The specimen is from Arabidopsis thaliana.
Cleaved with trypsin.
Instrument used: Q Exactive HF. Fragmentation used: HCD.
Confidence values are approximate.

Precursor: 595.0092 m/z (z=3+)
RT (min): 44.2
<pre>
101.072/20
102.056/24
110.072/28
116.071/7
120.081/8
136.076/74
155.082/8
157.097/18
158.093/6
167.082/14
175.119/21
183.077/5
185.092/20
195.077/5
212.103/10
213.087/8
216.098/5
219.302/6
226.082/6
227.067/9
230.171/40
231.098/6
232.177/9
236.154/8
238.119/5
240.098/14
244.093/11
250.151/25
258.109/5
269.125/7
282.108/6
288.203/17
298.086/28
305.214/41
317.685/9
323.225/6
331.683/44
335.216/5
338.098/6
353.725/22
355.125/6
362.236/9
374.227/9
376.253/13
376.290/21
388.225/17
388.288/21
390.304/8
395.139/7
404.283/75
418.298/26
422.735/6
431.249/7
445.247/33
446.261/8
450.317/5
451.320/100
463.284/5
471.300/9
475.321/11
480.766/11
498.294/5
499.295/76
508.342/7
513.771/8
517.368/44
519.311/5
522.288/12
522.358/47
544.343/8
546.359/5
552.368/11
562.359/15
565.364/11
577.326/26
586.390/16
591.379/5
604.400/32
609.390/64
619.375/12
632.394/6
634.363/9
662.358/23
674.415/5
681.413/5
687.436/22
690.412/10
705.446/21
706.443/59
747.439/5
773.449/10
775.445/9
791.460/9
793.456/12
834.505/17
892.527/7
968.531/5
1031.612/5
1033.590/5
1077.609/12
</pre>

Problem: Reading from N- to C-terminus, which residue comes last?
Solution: The residue is lysine (K).

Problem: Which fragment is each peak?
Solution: immonium Q (101.072); immonium E (102.056); intact tag (305.214); y4^2+ (353.725); a1 (376.290); b1 (404.283); y1 (451.320); b2 (517.368); y2 (522.358); b3-H2O (586.390); y3-H2O (591.379); b3 (604.400); y3 (609.390); b4-H2O (687.436); b4 (705.446); y4 (706.443)

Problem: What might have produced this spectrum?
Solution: (+304.21)-VLSTEQDPSAK(+304.21), probability 0.99

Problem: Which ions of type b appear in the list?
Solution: b1, b2, b3 and b4.

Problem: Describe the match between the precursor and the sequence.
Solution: Calculated m/z: 595.0080; error: +2.1 ppm.

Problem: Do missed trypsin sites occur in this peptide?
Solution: No.

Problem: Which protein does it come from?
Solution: Coatomer subunit beta-1 (At4g31480, Q9SV21), residues 178 to 188 (other genes whose proteins hold it: 2).